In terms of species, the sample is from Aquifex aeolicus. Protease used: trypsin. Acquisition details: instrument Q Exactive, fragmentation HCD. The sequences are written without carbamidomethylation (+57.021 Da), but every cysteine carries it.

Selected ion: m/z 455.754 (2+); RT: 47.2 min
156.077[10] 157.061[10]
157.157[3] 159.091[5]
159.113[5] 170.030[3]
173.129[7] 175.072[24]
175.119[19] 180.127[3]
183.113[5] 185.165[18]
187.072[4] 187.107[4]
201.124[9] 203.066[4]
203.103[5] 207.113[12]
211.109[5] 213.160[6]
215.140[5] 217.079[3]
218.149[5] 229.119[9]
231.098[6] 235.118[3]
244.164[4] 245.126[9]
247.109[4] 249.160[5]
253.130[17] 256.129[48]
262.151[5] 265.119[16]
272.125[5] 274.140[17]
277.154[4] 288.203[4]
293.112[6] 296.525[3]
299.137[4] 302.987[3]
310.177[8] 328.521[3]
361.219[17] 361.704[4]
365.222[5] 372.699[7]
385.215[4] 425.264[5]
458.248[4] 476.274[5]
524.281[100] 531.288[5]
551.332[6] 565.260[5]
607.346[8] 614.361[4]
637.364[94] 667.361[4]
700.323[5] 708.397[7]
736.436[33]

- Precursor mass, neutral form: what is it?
  The calculation (m/z − 1.00728) × 2 returns 909.493 Da.

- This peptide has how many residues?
  Peptide length = 8 residues.

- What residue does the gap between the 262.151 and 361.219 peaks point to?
  The peaks are 99.068 apart, matching valine (V) with residue mass 99.068.

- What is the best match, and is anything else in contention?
  SSVLYVSR
Confidence: 99%

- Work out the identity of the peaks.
  524.281  y4
637.364  y5
256.129  b3-H2O
736.436  y6
175.072  b2
175.119  y1
185.165  internal VL-CO
274.140  b3
361.219  y3
157.061  b2-H2O
245.126  y2-NH3
213.160  internal VL
249.160  internal LY-CO
262.151  y2
159.113  internal SV-CO
277.154  internal LY
187.107  internal SV

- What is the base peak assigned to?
  Ion y4 is the peak at m/z 524.281: the last 4 residues (YVSR), charge 1+.

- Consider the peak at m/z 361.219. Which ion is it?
  At m/z 361.219: y3, corresponding to the last 3 residues (VSR), charge 1+.

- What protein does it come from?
  Histidinol dehydrogenase (hisD, O66976), residues 387 to 394.